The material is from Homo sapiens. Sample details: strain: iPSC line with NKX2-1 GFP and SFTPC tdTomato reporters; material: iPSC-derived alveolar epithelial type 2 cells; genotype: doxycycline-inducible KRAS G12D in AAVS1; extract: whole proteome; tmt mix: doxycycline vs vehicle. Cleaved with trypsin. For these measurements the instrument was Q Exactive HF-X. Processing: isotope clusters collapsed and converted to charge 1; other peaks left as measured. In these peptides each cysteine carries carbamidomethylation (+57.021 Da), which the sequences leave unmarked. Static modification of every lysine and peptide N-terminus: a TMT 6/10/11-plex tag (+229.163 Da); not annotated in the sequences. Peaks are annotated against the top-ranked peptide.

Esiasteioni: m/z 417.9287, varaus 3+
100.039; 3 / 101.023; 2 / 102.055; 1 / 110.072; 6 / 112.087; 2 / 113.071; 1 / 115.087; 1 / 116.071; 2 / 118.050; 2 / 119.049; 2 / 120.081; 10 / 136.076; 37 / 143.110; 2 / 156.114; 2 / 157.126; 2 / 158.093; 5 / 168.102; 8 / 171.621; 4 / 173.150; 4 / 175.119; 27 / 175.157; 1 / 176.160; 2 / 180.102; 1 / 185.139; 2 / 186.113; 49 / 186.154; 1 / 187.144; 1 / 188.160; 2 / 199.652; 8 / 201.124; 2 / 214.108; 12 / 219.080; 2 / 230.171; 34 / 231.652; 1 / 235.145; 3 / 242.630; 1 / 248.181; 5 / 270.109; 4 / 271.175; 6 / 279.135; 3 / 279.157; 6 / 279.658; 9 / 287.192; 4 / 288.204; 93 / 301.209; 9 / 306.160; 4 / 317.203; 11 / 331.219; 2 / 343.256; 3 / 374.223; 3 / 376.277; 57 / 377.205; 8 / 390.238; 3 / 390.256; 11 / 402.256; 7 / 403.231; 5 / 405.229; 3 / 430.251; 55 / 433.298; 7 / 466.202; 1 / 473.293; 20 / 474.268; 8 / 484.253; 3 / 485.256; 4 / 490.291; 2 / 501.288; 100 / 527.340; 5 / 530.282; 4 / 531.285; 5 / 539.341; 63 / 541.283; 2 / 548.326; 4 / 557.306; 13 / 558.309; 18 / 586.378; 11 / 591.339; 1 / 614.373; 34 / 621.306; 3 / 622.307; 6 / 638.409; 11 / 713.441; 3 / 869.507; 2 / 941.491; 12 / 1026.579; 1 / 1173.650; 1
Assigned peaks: 102.055 Imm-E, 136.076 Imm-Y, 230.171 whole tag, 301.209 b1, 376.277 y1, 402.256 a2, 430.251 b2, 473.293 a3, 501.288 b3, 539.341 y2, 586.378 a4, 614.373 b4, 638.409 y3, 713.441 b5
Rank 1: AEAIVYK 95%
Mods: only the fixed ones
Molecular formula: C53[13C]8H100N10[15N]2O15
Mass error: +0.2 ppm
Explained intensity: 49%
From protein: Small ribosomal subunit protein uS9m (MRPS9, P82933)
Protein's organism: Homo sapiens
Precursor neutral mass: 1250.764 Da